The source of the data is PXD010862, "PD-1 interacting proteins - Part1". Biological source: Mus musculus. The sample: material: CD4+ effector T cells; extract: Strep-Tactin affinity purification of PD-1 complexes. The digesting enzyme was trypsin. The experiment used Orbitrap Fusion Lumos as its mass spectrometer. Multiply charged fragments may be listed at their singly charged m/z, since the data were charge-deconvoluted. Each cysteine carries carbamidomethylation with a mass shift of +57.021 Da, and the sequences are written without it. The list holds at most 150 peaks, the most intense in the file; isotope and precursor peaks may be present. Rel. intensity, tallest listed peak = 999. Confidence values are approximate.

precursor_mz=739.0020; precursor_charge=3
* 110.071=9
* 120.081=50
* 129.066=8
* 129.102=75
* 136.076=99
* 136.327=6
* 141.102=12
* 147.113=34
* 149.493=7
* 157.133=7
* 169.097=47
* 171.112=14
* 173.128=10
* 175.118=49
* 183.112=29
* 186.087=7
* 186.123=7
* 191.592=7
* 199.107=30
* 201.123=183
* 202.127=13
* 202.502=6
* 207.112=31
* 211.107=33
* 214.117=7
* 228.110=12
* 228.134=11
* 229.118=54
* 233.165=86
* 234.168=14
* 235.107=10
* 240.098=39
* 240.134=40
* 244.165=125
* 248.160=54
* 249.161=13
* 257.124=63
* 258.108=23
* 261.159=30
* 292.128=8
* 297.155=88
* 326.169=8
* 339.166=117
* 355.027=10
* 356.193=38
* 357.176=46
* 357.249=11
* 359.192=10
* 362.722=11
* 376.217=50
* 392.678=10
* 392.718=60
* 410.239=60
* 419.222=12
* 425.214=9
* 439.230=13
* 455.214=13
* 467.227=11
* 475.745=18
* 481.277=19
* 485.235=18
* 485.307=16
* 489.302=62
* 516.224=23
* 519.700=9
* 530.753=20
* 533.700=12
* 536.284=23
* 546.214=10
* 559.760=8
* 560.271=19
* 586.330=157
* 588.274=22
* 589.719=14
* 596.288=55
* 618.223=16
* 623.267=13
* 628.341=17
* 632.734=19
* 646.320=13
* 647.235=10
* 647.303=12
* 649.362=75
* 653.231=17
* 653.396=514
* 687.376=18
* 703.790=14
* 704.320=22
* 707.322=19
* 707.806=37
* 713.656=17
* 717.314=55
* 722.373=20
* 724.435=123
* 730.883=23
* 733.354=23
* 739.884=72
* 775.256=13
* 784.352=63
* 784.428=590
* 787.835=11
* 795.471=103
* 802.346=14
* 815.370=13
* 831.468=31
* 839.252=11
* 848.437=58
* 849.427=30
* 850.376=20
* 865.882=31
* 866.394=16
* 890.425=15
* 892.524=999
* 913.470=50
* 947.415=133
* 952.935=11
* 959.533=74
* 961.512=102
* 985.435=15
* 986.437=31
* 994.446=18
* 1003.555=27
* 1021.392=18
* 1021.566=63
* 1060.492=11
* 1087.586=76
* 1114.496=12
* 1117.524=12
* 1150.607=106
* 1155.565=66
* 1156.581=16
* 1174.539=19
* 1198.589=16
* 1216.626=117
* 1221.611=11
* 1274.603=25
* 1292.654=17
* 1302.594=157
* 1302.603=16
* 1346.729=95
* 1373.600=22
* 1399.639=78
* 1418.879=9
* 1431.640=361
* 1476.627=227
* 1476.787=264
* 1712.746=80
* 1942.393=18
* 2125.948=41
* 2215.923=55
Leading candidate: EVQQPSM[Oxidation]PVEEPAAPAQLPK + an iron(III) ion in place of three protons (+52.911 Da) (site open), 0.85
Measured neutral mass: 2213.984 Da
Interpreted peaks: [(129.102, "y1-H2O"), (147.113, "y1"), (201.123, "a2"), (202.127, "a2 M+1"), (211.107, "b2-H2O"), (229.118, "b2"), (240.134, "internal PAA"), (244.165, "y2"), (297.155, "internal PAQ"), (339.166, "b3-H2O"), (356.193, "internal VQQ"), (357.176, "b3"), (357.249, "y3"), (362.722, "y7(2+)"), (410.239, "internal PAQL"), (467.227, "b4-H2O"), (485.235, "b4"), (485.307, "y4"), (536.284, "internal PAAPAQ"), (653.396, "y6"), (724.435, "y7"), (795.471, "y8"), (865.882, "y16(2+)"), (892.524, "y9"), (985.435, "y18-NH3(2+)"), (1003.555, "y10-H2O"), (1021.566, "y10"), (1302.594, "y12"), (1399.639, "y13"), (1712.746, "y16-H2O")]